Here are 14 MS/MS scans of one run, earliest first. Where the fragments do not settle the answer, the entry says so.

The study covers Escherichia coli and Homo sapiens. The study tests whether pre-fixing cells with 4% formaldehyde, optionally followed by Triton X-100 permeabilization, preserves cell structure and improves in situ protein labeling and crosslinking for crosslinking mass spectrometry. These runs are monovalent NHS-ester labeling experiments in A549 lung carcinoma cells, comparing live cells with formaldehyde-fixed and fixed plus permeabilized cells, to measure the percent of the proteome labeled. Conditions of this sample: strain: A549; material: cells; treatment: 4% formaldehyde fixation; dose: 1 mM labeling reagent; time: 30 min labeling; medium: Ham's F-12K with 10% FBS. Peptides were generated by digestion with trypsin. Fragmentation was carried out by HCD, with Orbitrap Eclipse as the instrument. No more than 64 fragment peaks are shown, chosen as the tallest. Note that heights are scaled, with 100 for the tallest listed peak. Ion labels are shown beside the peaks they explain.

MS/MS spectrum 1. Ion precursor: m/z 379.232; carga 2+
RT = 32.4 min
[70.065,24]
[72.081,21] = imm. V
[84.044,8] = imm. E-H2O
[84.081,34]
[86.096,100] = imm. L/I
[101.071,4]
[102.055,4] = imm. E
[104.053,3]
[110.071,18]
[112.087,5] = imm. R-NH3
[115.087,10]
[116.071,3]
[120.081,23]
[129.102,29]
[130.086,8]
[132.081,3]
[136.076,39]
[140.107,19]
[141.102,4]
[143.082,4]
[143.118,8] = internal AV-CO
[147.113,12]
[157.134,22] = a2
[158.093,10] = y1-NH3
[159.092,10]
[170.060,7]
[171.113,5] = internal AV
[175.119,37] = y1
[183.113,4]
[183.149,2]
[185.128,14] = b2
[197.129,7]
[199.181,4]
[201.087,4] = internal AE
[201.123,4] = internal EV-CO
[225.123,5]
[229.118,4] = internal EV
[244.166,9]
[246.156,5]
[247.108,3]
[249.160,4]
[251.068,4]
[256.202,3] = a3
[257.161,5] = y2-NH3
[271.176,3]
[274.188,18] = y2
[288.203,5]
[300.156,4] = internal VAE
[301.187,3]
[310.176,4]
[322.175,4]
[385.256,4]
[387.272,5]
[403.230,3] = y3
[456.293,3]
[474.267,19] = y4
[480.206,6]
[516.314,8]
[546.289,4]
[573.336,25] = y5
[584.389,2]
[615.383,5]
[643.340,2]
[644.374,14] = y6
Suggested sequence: LAVAEVR 0.90
Modified residues: none
Intensity explained: 48%
Observed mass: 756.449 Da

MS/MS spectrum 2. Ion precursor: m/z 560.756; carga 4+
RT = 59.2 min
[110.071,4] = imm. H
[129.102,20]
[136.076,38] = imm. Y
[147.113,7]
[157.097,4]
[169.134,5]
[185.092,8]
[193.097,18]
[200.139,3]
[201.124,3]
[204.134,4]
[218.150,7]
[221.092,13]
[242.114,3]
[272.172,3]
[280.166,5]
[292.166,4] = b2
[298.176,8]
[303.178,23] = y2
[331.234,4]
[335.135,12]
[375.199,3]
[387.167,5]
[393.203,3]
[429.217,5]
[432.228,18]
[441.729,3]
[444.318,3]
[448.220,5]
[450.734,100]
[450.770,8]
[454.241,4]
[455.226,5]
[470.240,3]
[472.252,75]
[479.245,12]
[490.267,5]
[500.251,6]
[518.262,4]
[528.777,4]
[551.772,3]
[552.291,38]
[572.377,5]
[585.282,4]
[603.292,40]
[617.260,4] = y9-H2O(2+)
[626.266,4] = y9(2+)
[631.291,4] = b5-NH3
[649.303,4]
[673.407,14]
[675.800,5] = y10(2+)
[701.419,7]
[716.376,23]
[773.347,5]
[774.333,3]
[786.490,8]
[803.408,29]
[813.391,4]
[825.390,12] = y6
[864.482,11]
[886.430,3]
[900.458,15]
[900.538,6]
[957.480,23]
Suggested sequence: YKPVC[Carbamidomethyl]NQVEC[Carbamidomethyl]HPYFN[Deamidated]QR 0.45
Observed mass: 2238.995 Da

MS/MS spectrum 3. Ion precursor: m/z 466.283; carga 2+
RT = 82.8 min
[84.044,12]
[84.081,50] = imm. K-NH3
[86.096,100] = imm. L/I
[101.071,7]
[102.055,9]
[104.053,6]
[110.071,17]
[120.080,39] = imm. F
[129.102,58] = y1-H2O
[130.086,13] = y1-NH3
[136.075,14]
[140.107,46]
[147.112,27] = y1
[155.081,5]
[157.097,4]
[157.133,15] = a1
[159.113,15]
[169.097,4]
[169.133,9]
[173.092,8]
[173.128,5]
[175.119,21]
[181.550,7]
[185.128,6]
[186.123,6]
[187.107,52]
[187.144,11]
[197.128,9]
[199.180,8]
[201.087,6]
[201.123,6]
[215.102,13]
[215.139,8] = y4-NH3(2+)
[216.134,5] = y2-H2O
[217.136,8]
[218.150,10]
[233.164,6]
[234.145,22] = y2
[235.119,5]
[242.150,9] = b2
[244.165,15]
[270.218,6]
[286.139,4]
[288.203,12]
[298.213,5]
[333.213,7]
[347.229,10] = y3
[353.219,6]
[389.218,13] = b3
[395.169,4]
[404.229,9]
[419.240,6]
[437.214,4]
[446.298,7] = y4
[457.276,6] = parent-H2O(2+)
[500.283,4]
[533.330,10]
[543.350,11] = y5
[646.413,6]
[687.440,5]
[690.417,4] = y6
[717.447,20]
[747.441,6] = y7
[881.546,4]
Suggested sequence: K[Propionyl]GFPVLSK 0.80; [Propionyl]-KGFPVLSK 0.10
Observed mass: 930.551 Da

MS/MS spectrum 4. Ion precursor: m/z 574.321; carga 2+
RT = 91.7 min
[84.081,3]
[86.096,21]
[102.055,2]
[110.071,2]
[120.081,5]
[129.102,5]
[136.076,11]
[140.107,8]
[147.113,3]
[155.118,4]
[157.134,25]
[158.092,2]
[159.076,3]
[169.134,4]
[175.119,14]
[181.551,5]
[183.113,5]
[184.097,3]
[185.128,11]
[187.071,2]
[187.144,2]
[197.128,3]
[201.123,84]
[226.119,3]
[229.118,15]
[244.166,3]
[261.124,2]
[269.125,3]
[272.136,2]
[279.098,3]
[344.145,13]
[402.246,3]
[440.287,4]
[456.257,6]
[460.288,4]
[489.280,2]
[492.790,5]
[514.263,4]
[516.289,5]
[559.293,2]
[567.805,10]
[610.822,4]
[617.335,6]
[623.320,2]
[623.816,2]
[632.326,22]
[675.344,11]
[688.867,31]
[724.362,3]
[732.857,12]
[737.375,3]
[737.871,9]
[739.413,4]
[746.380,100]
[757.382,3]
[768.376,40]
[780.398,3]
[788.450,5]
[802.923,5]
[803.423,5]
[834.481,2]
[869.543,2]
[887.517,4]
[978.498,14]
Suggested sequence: no confident match
Observed mass: 1146.627 Da

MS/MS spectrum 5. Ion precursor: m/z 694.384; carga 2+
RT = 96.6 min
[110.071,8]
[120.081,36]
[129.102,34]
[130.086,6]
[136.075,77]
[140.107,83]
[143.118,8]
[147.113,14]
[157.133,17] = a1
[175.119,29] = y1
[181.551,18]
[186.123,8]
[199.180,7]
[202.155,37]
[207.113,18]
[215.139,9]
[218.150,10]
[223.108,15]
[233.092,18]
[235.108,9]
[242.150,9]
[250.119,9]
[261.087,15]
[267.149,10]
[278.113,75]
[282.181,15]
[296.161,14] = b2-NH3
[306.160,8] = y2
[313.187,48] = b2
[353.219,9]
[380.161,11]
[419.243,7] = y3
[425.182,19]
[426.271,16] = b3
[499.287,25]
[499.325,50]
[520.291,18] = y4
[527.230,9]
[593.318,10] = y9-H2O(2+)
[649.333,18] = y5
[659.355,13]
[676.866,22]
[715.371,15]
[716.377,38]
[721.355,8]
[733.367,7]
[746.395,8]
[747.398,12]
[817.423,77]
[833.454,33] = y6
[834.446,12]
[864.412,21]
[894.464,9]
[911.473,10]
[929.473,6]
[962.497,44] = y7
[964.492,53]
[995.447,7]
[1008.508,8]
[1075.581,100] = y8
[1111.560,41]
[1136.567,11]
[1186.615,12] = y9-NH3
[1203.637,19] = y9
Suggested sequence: K[Propionyl]QLEK[Propionyl]ETLMR 0.90
Modified residues: propionylation on K1 and propionylation on K5
Intensity explained: 27%
Observed mass: 1386.753 Da

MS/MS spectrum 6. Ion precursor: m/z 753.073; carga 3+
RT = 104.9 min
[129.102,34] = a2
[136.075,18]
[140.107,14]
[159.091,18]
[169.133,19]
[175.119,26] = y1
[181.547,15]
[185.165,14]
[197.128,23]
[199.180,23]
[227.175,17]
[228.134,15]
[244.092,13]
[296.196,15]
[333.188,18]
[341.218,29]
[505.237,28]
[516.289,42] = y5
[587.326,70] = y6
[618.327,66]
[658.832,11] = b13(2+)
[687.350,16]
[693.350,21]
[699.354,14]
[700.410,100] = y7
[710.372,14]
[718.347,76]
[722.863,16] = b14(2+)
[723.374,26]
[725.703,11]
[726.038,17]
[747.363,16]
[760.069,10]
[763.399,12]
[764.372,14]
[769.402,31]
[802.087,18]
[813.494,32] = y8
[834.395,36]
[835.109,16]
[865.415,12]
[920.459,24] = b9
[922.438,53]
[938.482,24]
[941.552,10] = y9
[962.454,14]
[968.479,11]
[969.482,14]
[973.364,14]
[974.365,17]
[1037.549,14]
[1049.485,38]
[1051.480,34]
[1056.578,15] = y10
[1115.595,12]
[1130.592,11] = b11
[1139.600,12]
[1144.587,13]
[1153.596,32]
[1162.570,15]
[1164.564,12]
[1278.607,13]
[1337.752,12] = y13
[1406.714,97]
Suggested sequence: GVGGQEK[Propionyl]HAPLADQILAGNAVR 0.35
Observed mass: 2256.197 Da

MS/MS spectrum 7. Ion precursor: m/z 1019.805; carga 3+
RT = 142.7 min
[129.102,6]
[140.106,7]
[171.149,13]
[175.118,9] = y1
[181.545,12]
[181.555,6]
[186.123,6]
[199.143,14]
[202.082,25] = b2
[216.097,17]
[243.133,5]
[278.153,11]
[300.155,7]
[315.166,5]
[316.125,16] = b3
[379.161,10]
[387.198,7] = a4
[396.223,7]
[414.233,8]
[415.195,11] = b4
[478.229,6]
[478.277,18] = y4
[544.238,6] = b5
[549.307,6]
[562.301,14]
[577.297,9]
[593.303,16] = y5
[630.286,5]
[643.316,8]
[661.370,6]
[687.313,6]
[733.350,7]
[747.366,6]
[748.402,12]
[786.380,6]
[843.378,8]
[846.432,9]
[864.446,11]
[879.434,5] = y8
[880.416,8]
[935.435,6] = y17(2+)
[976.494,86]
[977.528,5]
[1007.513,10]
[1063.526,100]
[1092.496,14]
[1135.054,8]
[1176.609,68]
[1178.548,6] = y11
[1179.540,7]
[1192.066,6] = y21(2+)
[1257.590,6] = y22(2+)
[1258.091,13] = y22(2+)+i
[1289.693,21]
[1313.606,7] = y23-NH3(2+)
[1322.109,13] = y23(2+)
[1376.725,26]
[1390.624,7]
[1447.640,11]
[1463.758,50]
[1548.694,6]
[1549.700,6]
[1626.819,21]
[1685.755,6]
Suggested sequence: SNNVEMDWVLK[Carbamidomethyl]HTGPNSPDTANDGFVR 0.25; SNNVEMDWVLKH[Carbamidomethyl]TGPNSPDTANDGFVR 0.10
Observed mass: 3056.393 Da

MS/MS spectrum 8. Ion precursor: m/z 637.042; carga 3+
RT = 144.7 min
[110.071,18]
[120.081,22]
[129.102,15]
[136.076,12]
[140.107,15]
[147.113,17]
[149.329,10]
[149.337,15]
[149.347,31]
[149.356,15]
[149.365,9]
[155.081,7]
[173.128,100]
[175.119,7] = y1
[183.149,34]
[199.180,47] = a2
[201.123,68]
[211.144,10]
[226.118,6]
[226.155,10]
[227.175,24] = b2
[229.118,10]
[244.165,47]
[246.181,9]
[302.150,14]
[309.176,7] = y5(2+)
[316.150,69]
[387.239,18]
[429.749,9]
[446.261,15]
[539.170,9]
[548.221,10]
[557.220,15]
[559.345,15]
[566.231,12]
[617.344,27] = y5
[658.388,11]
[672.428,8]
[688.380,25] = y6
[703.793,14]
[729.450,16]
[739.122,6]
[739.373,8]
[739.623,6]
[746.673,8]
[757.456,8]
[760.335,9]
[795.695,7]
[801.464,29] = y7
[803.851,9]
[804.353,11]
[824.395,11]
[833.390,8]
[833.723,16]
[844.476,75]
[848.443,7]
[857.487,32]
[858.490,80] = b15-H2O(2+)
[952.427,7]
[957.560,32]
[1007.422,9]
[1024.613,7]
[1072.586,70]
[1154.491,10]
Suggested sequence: LLIQQNK[Propionyl]NVIAPLMTR as its M+1 isotope 0.40
Observed mass: 1908.104 Da (M+1 peak)

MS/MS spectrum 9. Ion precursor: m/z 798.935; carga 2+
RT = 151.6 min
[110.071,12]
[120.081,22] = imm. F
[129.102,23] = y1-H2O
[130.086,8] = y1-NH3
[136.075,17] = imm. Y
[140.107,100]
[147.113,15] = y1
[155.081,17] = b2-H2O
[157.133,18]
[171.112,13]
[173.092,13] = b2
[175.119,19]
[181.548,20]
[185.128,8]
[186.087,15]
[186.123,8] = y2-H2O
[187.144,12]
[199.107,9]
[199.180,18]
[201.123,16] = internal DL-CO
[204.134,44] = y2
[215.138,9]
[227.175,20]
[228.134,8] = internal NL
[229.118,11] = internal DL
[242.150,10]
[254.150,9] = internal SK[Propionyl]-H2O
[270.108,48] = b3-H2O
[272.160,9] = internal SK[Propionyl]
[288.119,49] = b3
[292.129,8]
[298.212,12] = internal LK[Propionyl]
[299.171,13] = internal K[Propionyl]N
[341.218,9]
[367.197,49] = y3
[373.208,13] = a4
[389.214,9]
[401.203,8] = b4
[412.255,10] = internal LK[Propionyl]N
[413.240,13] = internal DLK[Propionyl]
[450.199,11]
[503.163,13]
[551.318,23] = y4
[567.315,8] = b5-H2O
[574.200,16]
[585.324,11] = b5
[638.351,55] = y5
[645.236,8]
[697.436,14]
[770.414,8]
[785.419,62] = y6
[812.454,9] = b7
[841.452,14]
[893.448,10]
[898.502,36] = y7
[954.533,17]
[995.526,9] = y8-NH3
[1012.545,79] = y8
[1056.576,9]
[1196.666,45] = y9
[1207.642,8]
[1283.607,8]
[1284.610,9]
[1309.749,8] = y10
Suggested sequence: ATDLK[Propionyl]NLFSK[Propionyl]YGK 0.90
Modified residues: propionylation on K5 and propionylation on K10
Intensity explained: 63%
Observed mass: 1595.855 Da

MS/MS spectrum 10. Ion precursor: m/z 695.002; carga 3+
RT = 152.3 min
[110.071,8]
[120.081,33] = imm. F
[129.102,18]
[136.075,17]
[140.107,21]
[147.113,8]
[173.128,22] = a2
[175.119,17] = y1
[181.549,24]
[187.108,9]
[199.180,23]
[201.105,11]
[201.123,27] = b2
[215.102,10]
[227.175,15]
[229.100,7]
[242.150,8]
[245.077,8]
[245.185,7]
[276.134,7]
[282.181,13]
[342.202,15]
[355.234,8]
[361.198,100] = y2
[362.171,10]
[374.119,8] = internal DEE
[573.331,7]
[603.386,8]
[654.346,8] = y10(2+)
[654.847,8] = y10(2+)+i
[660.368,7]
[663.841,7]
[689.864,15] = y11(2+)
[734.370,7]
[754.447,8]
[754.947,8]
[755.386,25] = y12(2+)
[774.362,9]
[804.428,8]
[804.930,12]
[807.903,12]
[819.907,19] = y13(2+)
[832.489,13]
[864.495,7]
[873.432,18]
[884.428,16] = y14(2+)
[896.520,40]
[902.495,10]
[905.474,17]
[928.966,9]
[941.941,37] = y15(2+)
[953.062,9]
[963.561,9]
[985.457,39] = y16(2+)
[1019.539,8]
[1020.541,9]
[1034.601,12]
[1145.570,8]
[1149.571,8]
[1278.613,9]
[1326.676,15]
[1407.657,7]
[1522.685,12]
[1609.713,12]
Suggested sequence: LSDEEMATILSFNRN[Deamidated]WR 0.95
Modified residues: deamidation on N15
Intensity explained: 40%
Observed mass: 2081.984 Da

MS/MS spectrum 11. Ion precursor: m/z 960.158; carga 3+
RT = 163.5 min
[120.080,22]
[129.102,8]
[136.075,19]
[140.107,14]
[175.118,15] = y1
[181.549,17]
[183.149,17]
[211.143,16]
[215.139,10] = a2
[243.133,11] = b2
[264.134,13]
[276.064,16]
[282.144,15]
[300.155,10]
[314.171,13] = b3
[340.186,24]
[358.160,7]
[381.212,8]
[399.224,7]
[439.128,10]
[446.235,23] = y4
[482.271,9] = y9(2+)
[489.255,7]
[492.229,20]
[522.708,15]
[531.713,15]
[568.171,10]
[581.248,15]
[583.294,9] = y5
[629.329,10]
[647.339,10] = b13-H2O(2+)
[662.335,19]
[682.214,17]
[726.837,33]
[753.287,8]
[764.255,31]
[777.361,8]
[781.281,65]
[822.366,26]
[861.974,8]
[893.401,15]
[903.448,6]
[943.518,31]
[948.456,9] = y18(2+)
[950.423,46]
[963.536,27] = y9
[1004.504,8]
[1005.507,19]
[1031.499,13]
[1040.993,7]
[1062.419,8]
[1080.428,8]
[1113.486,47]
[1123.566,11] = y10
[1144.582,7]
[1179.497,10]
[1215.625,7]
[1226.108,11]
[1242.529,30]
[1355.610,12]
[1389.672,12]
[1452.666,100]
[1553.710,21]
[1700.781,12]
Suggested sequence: ELALGSNK[Carbamidomethyl]LGDVGMAELC[Carbamidomethyl]PGLLHPSSR 0.30
Observed mass: 2877.452 Da

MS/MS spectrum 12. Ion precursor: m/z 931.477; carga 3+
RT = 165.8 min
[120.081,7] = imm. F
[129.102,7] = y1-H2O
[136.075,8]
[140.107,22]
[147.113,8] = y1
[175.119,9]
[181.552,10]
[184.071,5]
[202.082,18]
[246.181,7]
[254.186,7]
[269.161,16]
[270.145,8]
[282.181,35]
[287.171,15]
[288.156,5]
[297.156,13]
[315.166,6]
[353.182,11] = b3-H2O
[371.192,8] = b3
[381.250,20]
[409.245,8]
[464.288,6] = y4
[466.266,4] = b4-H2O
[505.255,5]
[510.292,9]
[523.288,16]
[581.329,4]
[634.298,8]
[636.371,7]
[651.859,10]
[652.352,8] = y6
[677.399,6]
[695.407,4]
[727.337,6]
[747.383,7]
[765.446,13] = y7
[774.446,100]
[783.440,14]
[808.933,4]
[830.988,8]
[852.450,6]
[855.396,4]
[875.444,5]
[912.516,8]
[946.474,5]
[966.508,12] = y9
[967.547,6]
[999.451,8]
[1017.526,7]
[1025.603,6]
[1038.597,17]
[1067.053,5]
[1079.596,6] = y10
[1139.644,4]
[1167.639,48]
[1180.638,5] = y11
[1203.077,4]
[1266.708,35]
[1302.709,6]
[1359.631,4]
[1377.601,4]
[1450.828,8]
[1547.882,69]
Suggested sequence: EGK[Propionyl]LQPHEFQGGTFTISNLGMFGIK 0.30
Observed mass: 2791.409 Da

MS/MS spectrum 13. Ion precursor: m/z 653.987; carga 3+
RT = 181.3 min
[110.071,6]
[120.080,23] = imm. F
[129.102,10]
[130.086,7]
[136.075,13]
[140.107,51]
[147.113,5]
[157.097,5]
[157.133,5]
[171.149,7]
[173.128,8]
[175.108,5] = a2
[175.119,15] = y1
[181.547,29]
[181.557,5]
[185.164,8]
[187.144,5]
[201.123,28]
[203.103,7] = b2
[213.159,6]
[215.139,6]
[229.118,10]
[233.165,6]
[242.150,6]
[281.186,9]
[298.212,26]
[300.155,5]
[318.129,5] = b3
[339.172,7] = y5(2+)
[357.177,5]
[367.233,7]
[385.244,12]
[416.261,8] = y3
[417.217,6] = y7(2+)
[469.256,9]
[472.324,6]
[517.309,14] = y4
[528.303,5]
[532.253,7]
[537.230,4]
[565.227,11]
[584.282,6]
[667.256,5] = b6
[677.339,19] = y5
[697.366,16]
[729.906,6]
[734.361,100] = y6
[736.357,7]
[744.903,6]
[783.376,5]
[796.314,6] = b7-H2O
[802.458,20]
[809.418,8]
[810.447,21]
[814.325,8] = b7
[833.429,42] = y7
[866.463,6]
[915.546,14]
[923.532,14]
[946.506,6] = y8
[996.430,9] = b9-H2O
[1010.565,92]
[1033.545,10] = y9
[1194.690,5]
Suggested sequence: TTDFSDFLSIVGC[Carbamidomethyl]TK[Propionyl]GR 0.90
Modified residues: carbamidomethylation on C13 and propionylation on K15
Intensity explained: 35%
Observed mass: 1958.939 Da

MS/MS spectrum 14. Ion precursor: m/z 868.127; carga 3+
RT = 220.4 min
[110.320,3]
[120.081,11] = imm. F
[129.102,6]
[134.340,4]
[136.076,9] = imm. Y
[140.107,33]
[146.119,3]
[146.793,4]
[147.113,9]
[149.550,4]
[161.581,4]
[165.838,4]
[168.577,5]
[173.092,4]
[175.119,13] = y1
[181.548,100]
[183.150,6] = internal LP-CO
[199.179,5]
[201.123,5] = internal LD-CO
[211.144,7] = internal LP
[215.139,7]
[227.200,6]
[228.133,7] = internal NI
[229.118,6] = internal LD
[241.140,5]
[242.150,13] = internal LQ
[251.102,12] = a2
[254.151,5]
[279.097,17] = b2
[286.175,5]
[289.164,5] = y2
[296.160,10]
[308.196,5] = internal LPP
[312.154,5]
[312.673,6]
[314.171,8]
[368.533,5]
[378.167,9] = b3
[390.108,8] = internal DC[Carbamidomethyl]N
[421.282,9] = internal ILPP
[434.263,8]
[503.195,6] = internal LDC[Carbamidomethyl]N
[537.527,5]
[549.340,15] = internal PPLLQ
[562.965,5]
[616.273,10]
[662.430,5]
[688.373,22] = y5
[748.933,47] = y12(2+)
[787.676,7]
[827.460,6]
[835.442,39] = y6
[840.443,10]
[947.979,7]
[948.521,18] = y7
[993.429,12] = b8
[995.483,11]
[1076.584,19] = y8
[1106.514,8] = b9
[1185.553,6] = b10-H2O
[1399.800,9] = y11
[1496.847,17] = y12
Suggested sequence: DYVLDC[Carbamidomethyl]NILPPLLQLFSK[Propionyl]QNR 0.85
Modified residues: carbamidomethylation on C6 and propionylation on K18
Intensity explained: 53%
Observed mass: 2601.359 Da